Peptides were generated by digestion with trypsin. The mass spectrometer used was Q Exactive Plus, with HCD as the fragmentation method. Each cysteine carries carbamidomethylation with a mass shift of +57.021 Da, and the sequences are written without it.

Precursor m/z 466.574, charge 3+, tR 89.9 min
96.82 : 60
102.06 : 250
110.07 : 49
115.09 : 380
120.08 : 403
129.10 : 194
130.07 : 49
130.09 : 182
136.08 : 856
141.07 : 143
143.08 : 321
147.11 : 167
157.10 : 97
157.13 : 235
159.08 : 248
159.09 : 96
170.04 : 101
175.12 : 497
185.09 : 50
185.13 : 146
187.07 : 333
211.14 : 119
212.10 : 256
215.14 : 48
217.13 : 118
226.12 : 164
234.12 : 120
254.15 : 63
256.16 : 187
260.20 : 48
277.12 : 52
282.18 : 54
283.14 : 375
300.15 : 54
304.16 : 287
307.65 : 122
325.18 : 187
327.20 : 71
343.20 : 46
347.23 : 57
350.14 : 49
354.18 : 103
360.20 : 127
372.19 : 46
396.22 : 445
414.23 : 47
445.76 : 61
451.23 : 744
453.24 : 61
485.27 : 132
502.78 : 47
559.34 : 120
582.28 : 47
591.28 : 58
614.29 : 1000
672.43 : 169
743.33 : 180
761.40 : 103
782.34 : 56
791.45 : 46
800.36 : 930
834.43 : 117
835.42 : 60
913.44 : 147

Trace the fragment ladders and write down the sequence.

The neutral mass of the precursor (m/z 466.574, 3+) is 1396.700 Da.

Reading from the C-terminal end, the y series starts at water plus a proton (19.018):
y1 175.12: +156.10 = R
y2 304.16: +129.04 = E
y3 451.23: +147.07 = F
y4 614.29: +163.06 = Y
y5 743.33: +129.04 = E
y6 800.36: +57.03 = G
y7 913.44: +113.08 = L/I
Last y ion to whole peptide (MH+): 484.27 = a gap, left open

The b ladder begins at 1.007 (a proton) and is read from the N-terminus:
b2 143.08: +142.07 = a mass that would fit A + A
b3 256.16: +113.08 = L/I
b4 327.20: +71.04 = A
b5 414.23: +87.03 = S
b6 485.27: +71.04 = A

The steps fix [142.07 Da]LASALGEYFER, where a mass stands for residues that they leave open. Mass does not tell L from I, so L stands for either.

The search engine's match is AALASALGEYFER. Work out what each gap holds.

Gap 142.07 -> AA (142.074)
The whole peptide comes to 1396.699 Da, against 1396.700 measured.

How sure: very high
Peaks accounted for: 102.06 Imm-E, 115.09 a2, 120.08 Imm-F, 136.08 Imm-Y, 141.07 int. AS-H2O, 143.08 b2, 157.13 int. AL-CO, 159.08 int. AS, 175.12 y1, 185.13 int. AL, 187.07 int. GE, 226.12 y3++, 256.16 b3, 277.12 int. FE, 300.15 int. LGE, 304.16 y2, 307.65 y4++, 327.20 b4, 343.20 int. ALAS, 350.14 int. GEY, 396.22 b5-H2O, 414.23 b5, 451.23 y3, 485.27 b6, 614.29 y4, 743.33 y5, 782.34 y6-H2O, 800.36 y6, 913.44 y7